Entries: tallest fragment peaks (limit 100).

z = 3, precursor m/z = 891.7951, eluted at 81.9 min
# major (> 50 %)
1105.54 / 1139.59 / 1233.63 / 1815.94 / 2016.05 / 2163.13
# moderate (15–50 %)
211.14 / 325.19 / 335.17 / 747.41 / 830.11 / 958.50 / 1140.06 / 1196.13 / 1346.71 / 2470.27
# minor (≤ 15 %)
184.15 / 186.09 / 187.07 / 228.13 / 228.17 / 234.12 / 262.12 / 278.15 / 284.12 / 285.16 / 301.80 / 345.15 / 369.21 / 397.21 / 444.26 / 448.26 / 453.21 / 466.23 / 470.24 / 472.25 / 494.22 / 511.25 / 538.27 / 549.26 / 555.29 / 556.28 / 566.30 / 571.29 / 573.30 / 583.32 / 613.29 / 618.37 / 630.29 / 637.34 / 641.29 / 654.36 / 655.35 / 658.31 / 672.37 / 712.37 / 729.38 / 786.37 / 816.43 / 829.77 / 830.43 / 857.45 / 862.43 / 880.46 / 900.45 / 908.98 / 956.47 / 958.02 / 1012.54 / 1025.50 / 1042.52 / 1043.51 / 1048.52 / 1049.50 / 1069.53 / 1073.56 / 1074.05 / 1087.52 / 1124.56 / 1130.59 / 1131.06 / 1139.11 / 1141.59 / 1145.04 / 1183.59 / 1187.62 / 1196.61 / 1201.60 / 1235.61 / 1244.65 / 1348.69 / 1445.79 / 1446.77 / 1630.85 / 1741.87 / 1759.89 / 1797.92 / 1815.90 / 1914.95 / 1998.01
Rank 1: GEPLNFTVGQGQVIKGWDEGLLGMK
Confidence in the match: 99%
Mods: none
Calculated mass: 2672.3632 Da
Mass error: +0.1 ppm
Matched intensity: 66%
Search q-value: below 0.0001
Source protein: peptidylprolyl isomerase (SMACR_04446, A0A8S8ZUN0)
Position in protein: 106-130
Taxon: Sordaria macrospora
Stretches of unproven order: G1-E2, G9-Q10, G11-Q12, G20-L21, M24-K25
Annotation: 186.09 is GQ internal; 187.07 is b2; 211.14 is PL internal; 228.13 is LN internal; 234.12 is NF-CO internal; 262.12 is NF internal; 278.15 is y2; 284.12 is b3; 285.16 is VGQ internal; 325.19 is PLN internal; 335.17 is y3; 369.21 is a4; 397.21 is b4; 448.26 is y4; 472.25 is PLNF internal; 494.22 is b5-NH3; 511.25 is b5; 573.30 is PLNFT internal; 618.37 is y6; 641.29 is b6-NH3; 658.31 is b6; 672.37 is PLNFTV internal; 747.41 is y7; 829.77 is y23+++; 862.43 is y8; 958.02 is y18++; 1025.50 is b10-H2O; 1043.51 is b10; 1048.52 is y9; 1073.56 is y20-NH3++; 1087.52 is y10-H2O; 1105.54 is y10; 1233.63 is y11; 1346.71 is y12; 1445.79 is y13; 1630.85 is y15; 1797.92 is y17-H2O; 1815.94 is y17; 2016.05 is y19; 2163.13 is y20; 2470.27 is y23-NH3

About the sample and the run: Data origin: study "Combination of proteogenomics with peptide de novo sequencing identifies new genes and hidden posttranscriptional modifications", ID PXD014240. The specimen is from Sordaria macrospora. Experimental condition: strain: R19027 (wild type); genotype: wild type; genome: PRJNA391581; material: mycelium; time: 7 days; medium: BMM liquid medium; method: trypsin digestion, pH 8. Digestion: trypsin.